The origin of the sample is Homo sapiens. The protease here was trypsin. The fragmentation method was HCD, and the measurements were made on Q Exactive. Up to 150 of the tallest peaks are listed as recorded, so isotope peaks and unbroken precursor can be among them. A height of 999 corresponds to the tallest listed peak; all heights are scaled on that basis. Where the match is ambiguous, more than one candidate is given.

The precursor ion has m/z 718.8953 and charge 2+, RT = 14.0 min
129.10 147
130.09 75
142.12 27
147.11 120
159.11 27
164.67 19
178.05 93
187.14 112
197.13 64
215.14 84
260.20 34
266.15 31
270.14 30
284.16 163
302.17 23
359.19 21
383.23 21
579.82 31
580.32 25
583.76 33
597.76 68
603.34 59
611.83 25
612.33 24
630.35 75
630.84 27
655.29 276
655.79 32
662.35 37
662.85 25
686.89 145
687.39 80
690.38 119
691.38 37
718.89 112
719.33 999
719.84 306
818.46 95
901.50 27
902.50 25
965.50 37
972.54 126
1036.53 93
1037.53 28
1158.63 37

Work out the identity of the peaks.
y1-H2O = 129.10; y1-NH3 = 130.09; y1 = 147.11; a2 = 187.14; b2-H2O = 197.13; b2 = 215.14; y2 = 260.20; b3-H2O = 284.16; b3 = 302.17; int. TSVA = 359.19; b4-H2O = 383.23; y12-CH4SO²⁺ = 579.82; y12-CH4SO²⁺ M+1 = 580.32; y6 = 603.34; y12²⁺ = 611.83; y12²⁺ M+1 = 612.33; y13-CH4SO²⁺ = 630.35; y13-CH4SO²⁺ M+1 = 630.84; y13²⁺ = 662.35; y13²⁺ M+1 = 662.85; prec-CH4SO²⁺ = 686.89; y7 = 690.38; y7 M+1 = 691.38; prec²⁺ = 718.89; y8 = 818.46; y9-CH4SO = 901.50; y9-CH4SO M+1 = 902.50; y9 = 965.50; y10-CH4SO = 972.54; y10 = 1036.53; y12-CH4SO = 1158.63

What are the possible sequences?
1. ITSVAM[Oxidation]KSGGTQLK, probability 99%

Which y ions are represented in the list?
y1, y2, y6, y7, y8, y9, y10, y12 and y13.

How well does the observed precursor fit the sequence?
Theoretical m/z = 718.8925, thus error = +3.9 ppm.